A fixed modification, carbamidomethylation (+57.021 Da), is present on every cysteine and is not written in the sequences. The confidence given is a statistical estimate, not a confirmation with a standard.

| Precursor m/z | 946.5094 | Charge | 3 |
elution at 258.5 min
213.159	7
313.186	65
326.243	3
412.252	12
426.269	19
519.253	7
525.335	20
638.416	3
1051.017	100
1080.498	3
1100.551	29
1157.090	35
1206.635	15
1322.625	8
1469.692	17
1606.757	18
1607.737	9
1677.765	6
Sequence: IAQLVLVPVVQAHFEIVEAFDESQR
Probability correct: 0.90
Could also be: nothing close
Elemental formula: C130H205N33O38
Share of listed intensity explained: 98%
Bonds covered: 11 of 24
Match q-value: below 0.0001
Protein: Deoxyuridine 5'-triphosphate nucleotidohydrolase (dut, Q88C95)
Species: Pseudomonas putida
Measured neutral mass: 2836.506 Da
Residues the ladder does not order: I1-Q3, P8-Q11, E15-I16, V17-D21, E22-R25
What each peak is: internal-LV at 213.159 | b3 at 313.186 | internal-LVL at 326.243 | internal-AQLV at 412.252 | b4 at 426.269 | y4 at 519.253 | b5 at 525.335 | b6 at 638.416 | y18^2 at 1051.017 | y9 at 1080.498 | y19^2 at 1100.551 | y20^2 at 1157.090 | y21^2 at 1206.635 | y11 at 1322.625 | y12 at 1469.692 | y13 at 1606.757 | y14 at 1677.765

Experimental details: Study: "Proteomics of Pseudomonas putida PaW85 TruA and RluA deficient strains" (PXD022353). Organism(s): Pseudomonas putida KT2440. Cells grown in M9 glucose + casamino acids to mid-log (OD580 ~1.0); whole-cell proteome trypsin digested; label-free LC-MS/MS on Agilent 1200 nanoLC with LTQ Orbitrap XL; MaxQuant/Perseus quantification. Recorded for this sample: strain: PaW85 (KT2440 isogenic); material: whole cells; genotype: rluA deletion; medium: M9 glucose + casamino acids; time: mid-log phase. The digesting enzyme was trypsin. Spectra were acquired on LTQ Orbitrap XL.